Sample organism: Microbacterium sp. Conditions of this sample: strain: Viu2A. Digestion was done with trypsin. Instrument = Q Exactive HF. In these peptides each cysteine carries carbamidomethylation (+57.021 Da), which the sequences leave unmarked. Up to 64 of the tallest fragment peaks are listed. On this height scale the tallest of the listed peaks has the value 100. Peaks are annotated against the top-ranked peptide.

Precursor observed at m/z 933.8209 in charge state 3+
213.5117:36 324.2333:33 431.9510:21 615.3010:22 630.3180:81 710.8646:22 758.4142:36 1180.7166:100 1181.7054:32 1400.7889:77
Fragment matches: y8 at 630.3180, y9 +K at 758.4142, y13 at 1180.7166, y15 +GY at 1400.7889, b6 at 615.3010
Best hit: GLSDLEIAEEADGVGYPLLVKPSAGGGGK
Match probability: 0.60
Also possible: anything else [0.40]